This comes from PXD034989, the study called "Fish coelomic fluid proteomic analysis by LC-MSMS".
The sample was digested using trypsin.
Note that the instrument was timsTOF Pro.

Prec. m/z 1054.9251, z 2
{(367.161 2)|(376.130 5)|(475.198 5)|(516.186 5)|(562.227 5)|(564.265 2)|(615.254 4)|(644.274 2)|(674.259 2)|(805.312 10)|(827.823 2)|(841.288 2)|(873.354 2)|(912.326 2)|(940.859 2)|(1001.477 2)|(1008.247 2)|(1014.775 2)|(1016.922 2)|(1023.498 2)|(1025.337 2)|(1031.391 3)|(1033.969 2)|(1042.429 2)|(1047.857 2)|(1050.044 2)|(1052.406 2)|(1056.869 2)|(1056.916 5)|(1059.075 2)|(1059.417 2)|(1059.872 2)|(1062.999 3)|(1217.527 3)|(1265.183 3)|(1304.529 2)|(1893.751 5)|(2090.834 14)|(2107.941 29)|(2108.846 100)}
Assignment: NTC(cam)VSAGDSPFYC(cam)STDEAK [90%]
Mods: carbamidomethylation on C3 and carbamidomethylation on C13 | Calculated mass: 2107.8463 Da | Precursor mass error: -5.0 ppm | Bond coverage: 6 of 18 | Order taken from the database: N1-T2, A6-D8, P10-K19
Fragment assignments: {"b(3)": 376.130, "b(4)": 475.198, "b(5)": 562.227, "b(6)-18": 615.254, "y(11)-17^2+": 644.274, "b(8)": 805.312, "y(10)": 1217.527, "y(11)": 1304.529, "y(17)": 1893.751, "precursor": 2108.846}